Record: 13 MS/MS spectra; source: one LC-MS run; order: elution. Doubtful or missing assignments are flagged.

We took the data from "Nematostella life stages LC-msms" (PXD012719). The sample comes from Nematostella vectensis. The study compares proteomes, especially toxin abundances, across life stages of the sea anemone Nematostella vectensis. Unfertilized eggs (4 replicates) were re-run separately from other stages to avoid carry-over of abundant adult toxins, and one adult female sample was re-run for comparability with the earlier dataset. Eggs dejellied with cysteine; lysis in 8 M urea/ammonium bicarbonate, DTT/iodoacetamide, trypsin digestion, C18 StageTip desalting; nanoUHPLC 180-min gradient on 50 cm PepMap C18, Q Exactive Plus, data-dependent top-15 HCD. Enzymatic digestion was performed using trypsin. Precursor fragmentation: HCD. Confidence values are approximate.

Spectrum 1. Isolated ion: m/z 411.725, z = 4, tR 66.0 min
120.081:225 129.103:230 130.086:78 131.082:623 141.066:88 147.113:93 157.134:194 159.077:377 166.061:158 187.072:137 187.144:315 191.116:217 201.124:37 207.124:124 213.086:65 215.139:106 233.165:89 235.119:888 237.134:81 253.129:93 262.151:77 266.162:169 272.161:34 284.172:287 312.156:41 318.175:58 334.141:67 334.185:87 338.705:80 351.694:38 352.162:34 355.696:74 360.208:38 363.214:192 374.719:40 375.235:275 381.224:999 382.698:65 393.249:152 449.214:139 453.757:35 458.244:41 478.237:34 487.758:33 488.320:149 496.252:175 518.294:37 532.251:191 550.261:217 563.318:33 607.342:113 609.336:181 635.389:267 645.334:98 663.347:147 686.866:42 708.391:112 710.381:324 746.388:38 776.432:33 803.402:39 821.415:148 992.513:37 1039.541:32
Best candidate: SAIPHVDTITIDPHK
Match probability: 99%
Share of listed intensity explained: 69%; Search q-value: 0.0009
What each peak is: 147.11 y1+, 284.17 y2+, 381.22 y3+, 191.12 y3++, 496.25 y4+, 609.34 y5+, 710.38 y6+, 355.70 y6++, 1039.54 y9+, 686.87 y12++, 458.24 y12+++, 159.08 b2+, 272.16 b3+, 821.42 b8+, 129.10 y1-H2O+, 130.09 y1-NH3+, 266.16 y2-H2O+, 363.21 y3-H2O+, 478.24 y4-H2O+, 453.76 y8-H2O++, 141.07 b2-H2O+, 803.40 b8-H2O+, 131.08 a2+, 187.14 internal-TI-CO, 207.12 internal-PH-CO, 213.09 internal-DP, 215.14 internal-TI, 235.12 internal-PH, 237.13 internal-HV, 334.19 internal-PHV, 352.16 internal-HVD, 449.21 internal-PHVD, 550.26 internal-PHVDT, 663.35 internal-PHVDTI

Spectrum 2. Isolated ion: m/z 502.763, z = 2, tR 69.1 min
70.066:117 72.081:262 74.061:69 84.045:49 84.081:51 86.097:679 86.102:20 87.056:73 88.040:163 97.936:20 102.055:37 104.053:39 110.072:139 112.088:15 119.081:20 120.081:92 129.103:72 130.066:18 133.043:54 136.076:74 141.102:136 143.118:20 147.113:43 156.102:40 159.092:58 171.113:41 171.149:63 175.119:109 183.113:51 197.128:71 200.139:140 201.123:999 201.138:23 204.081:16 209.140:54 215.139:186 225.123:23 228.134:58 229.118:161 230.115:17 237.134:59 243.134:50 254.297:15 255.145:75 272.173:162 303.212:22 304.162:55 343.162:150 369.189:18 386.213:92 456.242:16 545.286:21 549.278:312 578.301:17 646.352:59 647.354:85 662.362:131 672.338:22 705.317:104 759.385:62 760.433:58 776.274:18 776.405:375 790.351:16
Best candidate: DINLYNPR
Match probability: 99%
Share of listed intensity explained: 63%; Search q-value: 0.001
What each peak is: 175.12 y1+, 272.17 y2+, 386.21 y3+, 549.28 y4+, 662.36 y5+, 776.41 y6+, 229.12 b2+, 343.16 b3+, 456.24 b4+, 255.15 y2-NH3+, 369.19 y3-NH3+, 759.39 y6-NH3+, 88.04 a1+, 201.12 a2+, 200.14 internal-IN-CO, 228.13 internal-IN, 70.07 imm(P), 86.10 imm(L/I), 87.06 imm(N), 112.09 imm(R-NH3), 136.08 imm(Y)

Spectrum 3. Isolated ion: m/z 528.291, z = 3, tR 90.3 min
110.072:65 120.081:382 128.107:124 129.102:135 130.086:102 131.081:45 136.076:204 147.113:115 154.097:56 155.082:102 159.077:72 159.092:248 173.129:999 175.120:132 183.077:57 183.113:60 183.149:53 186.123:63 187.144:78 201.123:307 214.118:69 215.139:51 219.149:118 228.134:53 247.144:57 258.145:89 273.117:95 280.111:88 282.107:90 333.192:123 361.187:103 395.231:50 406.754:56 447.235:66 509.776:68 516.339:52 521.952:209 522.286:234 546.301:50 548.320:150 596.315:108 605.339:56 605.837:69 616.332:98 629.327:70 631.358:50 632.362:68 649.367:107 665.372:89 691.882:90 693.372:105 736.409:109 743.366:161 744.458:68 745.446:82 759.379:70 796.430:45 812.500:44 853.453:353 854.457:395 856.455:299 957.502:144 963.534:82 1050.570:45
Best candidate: QAGSIRYIFVNWK at M+1
Match probability: 90%
Share of listed intensity explained: 33%
What each peak is: 147.11 y1+, 333.19 y2+, 447.24 y3+, 546.30 y4+, 693.37 y5+, 691.88 y11++, 129.10 y1-H2O+, 130.09 y1-NH3+, 183.08 b2-NH3+, 596.32 b6-NH3+, 759.38 b7-NH3+, 509.78 b9-H2O++, 616.33 b11-H2O++, 521.95 prec-H2O+++, 522.29 prec-NH3+++, 258.15 internal-GSI, 361.19 internal-FVN, 120.08 imm(F), 136.08 imm(Y), 159.09 imm(W)

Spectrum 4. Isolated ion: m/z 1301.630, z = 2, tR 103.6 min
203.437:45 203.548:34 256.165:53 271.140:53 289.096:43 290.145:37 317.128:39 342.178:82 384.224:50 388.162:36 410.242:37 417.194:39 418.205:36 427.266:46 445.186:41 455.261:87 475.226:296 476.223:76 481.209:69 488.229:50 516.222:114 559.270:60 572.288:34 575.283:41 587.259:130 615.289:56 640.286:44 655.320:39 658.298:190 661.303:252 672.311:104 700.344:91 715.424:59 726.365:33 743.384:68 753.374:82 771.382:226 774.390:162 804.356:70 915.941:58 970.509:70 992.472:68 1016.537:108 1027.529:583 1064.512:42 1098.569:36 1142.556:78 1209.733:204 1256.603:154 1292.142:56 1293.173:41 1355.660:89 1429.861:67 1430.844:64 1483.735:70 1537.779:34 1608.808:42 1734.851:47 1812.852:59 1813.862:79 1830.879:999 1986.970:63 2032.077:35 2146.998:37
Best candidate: AIAAGAC(+57.02)GVPSYQVNDGPVLWGQDR at M+1
Match probability: 99%
Share of listed intensity explained: 67%; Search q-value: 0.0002
What each peak is: 290.15 y2+, 418.21 y3+, 475.23 y4+, 661.30 y5+, 774.39 y6+, 970.51 y8+, 1027.53 y9+, 1142.56 y10+, 1256.60 y11+, 1355.66 y12+, 1483.74 y13+, 1830.88 y16+, 915.94 y16++, 1986.97 y18+, 2147.00 y19+, 256.17 b3+, 384.22 b5+, 455.26 b6+, 615.29 b7+, 672.31 b8+, 771.38 b9+, 1812.85 y16-H2O+, 1813.86 y16-NH3+, 753.37 b9-H2O+, 427.27 a6+, 743.38 a9+, 271.14 internal-AAGA, 289.10 internal-GAC(+57.02), 317.13 internal-C(+57.02)GV, 342.18 internal-QVN, 388.16 internal-AC(+57.02)GV, 575.28 internal-PSYQV

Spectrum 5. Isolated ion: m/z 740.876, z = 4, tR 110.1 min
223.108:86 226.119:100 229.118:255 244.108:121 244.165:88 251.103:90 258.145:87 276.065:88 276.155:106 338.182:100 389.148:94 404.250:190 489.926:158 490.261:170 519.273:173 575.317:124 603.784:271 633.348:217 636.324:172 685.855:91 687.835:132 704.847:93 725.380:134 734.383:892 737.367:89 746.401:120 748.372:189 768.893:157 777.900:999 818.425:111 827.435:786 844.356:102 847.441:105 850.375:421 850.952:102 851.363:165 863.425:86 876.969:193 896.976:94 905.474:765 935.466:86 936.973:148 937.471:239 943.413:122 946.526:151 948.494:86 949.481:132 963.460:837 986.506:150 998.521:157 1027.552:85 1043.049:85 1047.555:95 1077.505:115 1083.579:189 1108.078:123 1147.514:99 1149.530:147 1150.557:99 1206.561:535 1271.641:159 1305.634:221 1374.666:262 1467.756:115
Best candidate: KGEFLC(+57.02)DLWGVVSPVGMHTVQVDKEK at M+2
Match probability: 99%
Share of listed intensity explained: 74%; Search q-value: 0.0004
What each peak is: 276.16 y2+, 404.25 y3+, 519.27 y4+, 746.40 y6+, 946.53 y8+, 1083.58 y9+, 1271.64 y11+, 636.32 y11++, 685.86 y12++, 1467.76 y13+, 734.38 y13++, 489.93 y13+++, 777.90 y14++, 827.44 y15++, 876.97 y16++, 905.47 y17++, 998.52 y18++, 575.32 b5+, 850.38 b7+, 963.46 b8+, 1149.53 b9+, 1206.56 b10+, 603.78 b10++, 1305.63 b11+, 258.15 y2-H2O+, 725.38 y13-H2O++, 768.89 y14-H2O++, 818.43 y15-H2O++, 223.11 b4-NH3++, 737.37 b13-H2O++, 935.47 a8+, 229.12 internal-DL, 244.11 internal-WG, 276.07 internal-C(+57.02)D, 338.18 internal-HTV, 389.15 internal-LC(+57.02)D, 490.26 y13+++ M+1

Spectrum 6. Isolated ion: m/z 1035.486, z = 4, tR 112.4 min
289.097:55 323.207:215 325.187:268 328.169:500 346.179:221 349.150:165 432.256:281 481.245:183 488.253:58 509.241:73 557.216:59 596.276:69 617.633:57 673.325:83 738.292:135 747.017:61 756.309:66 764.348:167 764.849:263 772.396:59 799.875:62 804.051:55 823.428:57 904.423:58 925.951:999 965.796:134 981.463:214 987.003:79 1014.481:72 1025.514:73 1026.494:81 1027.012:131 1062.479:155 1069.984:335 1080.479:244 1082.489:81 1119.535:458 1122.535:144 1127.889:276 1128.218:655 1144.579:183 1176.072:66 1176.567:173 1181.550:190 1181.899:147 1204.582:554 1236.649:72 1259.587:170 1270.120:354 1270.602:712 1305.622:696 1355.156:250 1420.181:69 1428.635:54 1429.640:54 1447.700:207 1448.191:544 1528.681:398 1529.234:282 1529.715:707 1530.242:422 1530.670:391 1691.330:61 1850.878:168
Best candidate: MTLYSC(+57.02)PNIYGQVAMGIVC(+57.02)QPPKPGDDSYALYDKER at M+2
Match probability: 99%
Share of listed intensity explained: 71%; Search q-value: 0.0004
What each peak is: 432.26 y3+, 823.43 y6+, 1144.58 y9+, 1259.59 y10+, 1528.68 y13+, 764.85 y13++, 1850.88 y16+, 925.95 y16++, 617.63 y16+++, 1069.98 y18++, 1119.54 y19++, 1176.07 y20++, 1204.58 y21++, 1270.12 y22++, 1305.62 y23++, 1355.16 y24++, 1447.70 y26++, 1529.23 y27++, 1691.33 y30++, 1127.89 y30+++, 346.18 b3+, 509.24 b4+, 596.28 b5+, 756.31 b6+, 1080.48 b9+, 1428.64 b12+, 981.46 y17-NH3++, 328.17 b3-H2O+, 738.29 b6-H2O+, 1062.48 b9-H2O+, 481.25 a4+, 289.10 internal-C(+57.02)Q, 323.21 internal-PPK, 325.19 internal-PNI, 349.15 internal-YGQ, 488.25 internal-PNIY, 1128.22 y30+++ M+1, 1176.57 y20++ M+1, 1429.64 b12+ M+1, 1448.19 y26++ M+1

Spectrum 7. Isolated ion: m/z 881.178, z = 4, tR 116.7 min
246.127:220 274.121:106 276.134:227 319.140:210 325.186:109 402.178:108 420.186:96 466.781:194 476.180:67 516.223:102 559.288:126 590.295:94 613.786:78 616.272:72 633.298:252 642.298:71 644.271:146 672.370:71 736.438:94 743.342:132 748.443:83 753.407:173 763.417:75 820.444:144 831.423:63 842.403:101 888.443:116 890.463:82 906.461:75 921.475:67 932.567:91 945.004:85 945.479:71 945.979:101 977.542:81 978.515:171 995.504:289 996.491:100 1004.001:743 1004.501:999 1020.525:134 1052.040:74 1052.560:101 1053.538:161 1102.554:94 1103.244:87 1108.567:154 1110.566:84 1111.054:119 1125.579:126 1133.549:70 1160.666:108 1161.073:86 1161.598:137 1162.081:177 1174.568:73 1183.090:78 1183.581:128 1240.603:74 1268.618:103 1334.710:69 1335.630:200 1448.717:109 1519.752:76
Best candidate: C(+57.02)ISDPAVNQGLTC(+57.02)AQFHPDGLIFGTGTSDSIIK at M+2
Match probability: 75%
Lower-ranked matches: C(+57.02)ISDPAVNQGLTC(+57.02)AQ(+0.98)FHPDGLIFGTGTSDSIIK at M+1, probability 5%
The extra dalton could be deamidation or an isotope peak.
What each peak is, taking the likeliest candidate: 763.42 y7+, 820.44 y8+, 921.48 y9+, 978.52 y10+, 1125.58 y11+, 1052.56 y20++, 1183.09 y22++, 888.44 y25+++, 274.12 b2+, 476.18 b4+, 644.27 b6+, 743.34 b7+, 1108.57 y11-NH3+, 1334.71 y13-NH3+, 753.41 y15-H2O++, 1174.57 y22-NH3++, 246.13 a2+, 616.27 a6+

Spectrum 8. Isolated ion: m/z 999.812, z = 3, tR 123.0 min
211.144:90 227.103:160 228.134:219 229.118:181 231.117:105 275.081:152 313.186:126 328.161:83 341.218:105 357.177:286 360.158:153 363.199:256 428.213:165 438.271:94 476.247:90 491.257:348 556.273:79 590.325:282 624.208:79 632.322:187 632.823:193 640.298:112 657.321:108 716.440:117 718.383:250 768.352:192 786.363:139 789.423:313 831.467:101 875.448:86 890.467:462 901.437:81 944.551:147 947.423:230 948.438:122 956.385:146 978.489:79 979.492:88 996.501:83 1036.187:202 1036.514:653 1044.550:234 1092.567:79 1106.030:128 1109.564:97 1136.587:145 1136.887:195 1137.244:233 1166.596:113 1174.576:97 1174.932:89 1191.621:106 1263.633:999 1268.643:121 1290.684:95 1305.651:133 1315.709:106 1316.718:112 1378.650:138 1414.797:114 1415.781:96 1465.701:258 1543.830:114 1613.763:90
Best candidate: DLQAQTEPIINC(+57.02)FSDPEFTAQVQSTR at M+2
Match probability: 85%
Lower-ranked matches: DLQAQTEPIIN(+0.98)C(+57.02)FSDPEFTAQVQSTR at M+1, probability 10%
The extra dalton could be deamidation or an isotope peak.
Share of listed intensity explained: 57%; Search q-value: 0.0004
What each peak is, taking the likeliest candidate: 363.20 y3+, 491.26 y4+, 590.33 y5+, 718.38 y6+, 789.42 y7+, 890.47 y8+, 1263.63 y11+, 632.32 y11++, 1378.65 y12+, 1465.70 y13+, 229.12 b2+, 357.18 b3+, 428.21 b4+, 556.27 b5+, 657.32 b6+, 786.36 b7+, 996.50 b9+, 640.30 b6-NH3+, 768.35 b7-H2O+, 978.49 b9-H2O+, 1092.57 b10-NH3+, 211.14 internal-PI, 227.10 internal-EP, 228.13 internal-IN, 275.08 internal-NC(+57.02), 313.19 internal-LQA, 328.16 internal-QAQ, 341.22 internal-IIN, 438.27 internal-PIIN, 632.82 y11++ M+1, 979.49 b9-H2O+ M+1

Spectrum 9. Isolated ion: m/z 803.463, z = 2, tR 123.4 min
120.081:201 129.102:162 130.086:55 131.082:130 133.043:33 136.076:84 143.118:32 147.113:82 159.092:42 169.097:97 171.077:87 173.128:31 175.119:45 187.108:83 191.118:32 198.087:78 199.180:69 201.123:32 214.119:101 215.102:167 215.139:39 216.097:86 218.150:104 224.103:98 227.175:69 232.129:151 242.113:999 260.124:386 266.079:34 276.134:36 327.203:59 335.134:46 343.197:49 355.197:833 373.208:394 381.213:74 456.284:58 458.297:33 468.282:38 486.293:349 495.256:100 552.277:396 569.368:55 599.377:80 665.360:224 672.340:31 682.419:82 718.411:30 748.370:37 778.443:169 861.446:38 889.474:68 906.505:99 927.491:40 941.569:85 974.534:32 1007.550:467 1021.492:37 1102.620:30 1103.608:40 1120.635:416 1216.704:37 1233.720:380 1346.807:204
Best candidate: (+57.02)-TTIILTQLIGNYAK
Match probability: 70%
What each peak is: 147.11 y1+, 218.15 y2+, 381.21 y3+, 495.26 y4+, 552.28 y5+, 665.36 y6+, 778.44 y7+, 906.51 y8+, 1007.55 y9+, 1120.64 y10+, 1233.72 y11+, 1346.81 y12+, 260.12 b2+, 373.21 b3+, 486.29 b4+, 599.38 b5+, 941.57 b8+, 129.10 y1-H2O+, 130.09 y1-NH3+, 201.12 y2-NH3+, 889.47 y8-NH3+, 1102.62 y10-H2O+, 1103.61 y10-NH3+, 1216.70 y11-NH3+, 242.11 b2-H2O+, 355.20 b3-H2O+, 468.28 b4-H2O+, 682.42 b6-H2O+, 131.08 a1+, 232.13 a2+, 458.30 a4+, 199.18 internal-II-CO, 215.14 internal-TI, 227.18 internal-II, 335.13 internal-GNY, 343.20 internal-LTQ, 456.28 internal-ILTQ, 136.08 imm(Y)

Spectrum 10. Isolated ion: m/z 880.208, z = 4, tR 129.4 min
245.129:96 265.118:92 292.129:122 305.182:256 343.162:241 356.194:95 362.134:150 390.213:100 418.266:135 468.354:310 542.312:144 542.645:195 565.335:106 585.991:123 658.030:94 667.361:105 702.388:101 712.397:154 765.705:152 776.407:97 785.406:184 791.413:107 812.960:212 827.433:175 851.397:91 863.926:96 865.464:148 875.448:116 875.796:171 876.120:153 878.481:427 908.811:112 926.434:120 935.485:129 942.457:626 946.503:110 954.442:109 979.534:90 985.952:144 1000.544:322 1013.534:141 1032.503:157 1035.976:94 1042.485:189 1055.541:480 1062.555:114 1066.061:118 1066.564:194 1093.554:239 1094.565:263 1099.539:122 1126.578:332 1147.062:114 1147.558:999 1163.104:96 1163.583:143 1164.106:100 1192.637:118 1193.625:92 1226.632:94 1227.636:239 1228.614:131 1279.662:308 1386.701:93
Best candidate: KLILPGGIDTHTHLQMPFMGTTAIDDFFIGTK at M+2
Match probability: 90%
Share of listed intensity explained: 48%; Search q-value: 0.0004
What each peak is: 305.18 y3+, 418.27 y4+, 565.34 y5+, 712.40 y6+, 827.43 y7+, 942.46 y8+, 1055.54 y9+, 1126.58 y10+, 1227.64 y11+, 468.35 b4+, 812.96 b15++, 542.31 b15+++, 878.48 b16++, 585.99 b16+++, 1000.54 b18++, 667.36 b18+++, 1066.06 b19++, 1094.57 b20++, 935.49 b26+++, 875.45 prec-NH3++++, 245.13 internal-PF, 343.16 internal-GGID, 542.65 b15+++ M+1, 1066.56 b19++ M+1

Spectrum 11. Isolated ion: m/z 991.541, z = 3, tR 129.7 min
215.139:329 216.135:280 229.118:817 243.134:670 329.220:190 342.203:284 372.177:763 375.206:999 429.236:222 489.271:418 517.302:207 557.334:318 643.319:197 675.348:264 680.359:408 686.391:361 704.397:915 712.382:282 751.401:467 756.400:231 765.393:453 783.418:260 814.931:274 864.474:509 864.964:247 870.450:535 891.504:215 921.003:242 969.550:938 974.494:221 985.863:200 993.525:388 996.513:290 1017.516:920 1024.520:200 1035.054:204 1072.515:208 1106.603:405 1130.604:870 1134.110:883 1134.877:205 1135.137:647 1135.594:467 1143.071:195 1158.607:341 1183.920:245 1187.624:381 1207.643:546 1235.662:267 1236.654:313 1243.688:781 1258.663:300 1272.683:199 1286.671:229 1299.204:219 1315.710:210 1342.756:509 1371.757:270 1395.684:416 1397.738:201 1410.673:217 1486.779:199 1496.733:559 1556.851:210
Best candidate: VELSKFPEEVQKDVVILFSAHSLPMK at M+2
Match probability: 99%
Share of listed intensity explained: 54%; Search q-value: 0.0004
What each peak is: 375.21 y3+, 712.38 y6+, 783.42 y7+, 870.45 y8+, 1017.52 y9+, 1130.60 y10+, 1243.69 y11+, 1342.76 y12+, 1556.85 y14+, 1134.11 y20++, 1207.64 y21++, 1371.76 y24++, 229.12 b2+, 342.20 b3+, 429.24 b4+, 557.33 b5+, 704.40 b6+, 1158.61 b10+, 1286.67 b11+, 765.39 b13++, 814.93 b14++, 921.00 b16++, 686.39 b6-H2O+, 1397.74 b12-NH3+, 1258.66 a11+, 215.14 internal-EL-CO, 216.14 internal-SK, 243.13 internal-EL, 329.22 internal-LSK

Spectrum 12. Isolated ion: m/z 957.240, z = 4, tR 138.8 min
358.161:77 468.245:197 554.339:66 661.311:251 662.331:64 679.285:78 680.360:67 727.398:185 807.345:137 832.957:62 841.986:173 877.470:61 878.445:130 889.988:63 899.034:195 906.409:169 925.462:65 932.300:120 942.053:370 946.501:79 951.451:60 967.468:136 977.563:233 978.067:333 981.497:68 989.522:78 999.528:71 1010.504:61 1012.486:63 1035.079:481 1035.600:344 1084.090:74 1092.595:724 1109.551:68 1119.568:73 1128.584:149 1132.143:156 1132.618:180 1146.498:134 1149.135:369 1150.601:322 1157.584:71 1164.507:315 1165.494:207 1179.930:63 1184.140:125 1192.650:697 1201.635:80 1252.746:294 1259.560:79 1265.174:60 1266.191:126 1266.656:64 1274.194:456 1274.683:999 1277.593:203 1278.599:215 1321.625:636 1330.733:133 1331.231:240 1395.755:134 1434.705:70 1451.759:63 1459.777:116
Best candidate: GFGC(+57.02)TGVQVEEIYSLDDASLENLRPVHGIIFLFK at M+2
Match probability: 90%
Share of listed intensity explained: 50%; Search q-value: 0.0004
What each peak is: 554.34 y4+, 841.99 y14++, 942.05 y16++, 977.56 y17++, 1035.08 y18++, 1092.60 y19++, 1149.14 y20++, 1192.65 y21++, 1274.19 y22++, 1330.73 y23++, 1459.78 y25++, 679.29 b7+, 807.35 b8+, 906.41 b9+, 1164.51 b11+, 1277.59 b12+, 1084.09 y19-NH3++, 1184.14 y21-NH3++, 1265.17 y22-H2O++, 1146.50 b11-H2O+, 1259.56 b12-H2O+, 358.16 internal-VEE, 978.07 y17++ M+1, 1278.60 b12+ M+1, 1331.23 y23++ M+1

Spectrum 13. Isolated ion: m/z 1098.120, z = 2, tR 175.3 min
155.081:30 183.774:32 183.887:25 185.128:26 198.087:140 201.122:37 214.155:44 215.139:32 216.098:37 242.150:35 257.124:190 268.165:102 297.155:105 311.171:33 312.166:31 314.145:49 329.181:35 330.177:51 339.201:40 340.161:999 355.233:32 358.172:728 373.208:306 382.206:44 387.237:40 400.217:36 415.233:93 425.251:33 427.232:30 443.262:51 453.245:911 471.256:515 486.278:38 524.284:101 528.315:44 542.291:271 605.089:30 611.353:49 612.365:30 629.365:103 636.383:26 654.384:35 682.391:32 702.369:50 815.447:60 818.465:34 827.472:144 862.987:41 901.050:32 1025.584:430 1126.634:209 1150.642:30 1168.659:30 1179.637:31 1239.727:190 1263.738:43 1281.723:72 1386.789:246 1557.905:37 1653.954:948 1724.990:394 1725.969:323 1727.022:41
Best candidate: (+43.01)-VNTIAPGLFLTPLLESLPEK
Match probability: 85%
Share of listed intensity explained: 85%; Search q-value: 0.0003
What each peak is: 373.21 y3+, 702.37 y6+, 815.45 y7+, 1025.58 y9+, 1126.63 y10+, 1239.73 y11+, 1386.79 y12+, 1653.95 y15+, 827.47 y15++, 1724.99 y16+, 862.99 y16++, 257.12 b2+, 358.17 b3+, 471.26 b4+, 542.29 b5+, 611.35 y11-H2O++, 818.47 y15-H2O++, 340.16 b3-H2O+, 453.25 b4-H2O+, 524.28 b5-H2O+, 330.18 a3+, 443.26 a4+, 155.08 internal-PG, 185.13 internal-IA, 198.09 internal-NT-H2O, 201.12 internal-SL, 215.14 internal-TI, 216.10 internal-NT, 268.17 internal-PGL, 311.17 internal-NTI-H2O, 329.18 internal-NTI, 339.20 internal-IAPG, 400.22 internal-NTIA, 415.23 internal-PGLF, 528.32 internal-PGLFL, 629.37 internal-PGLFLT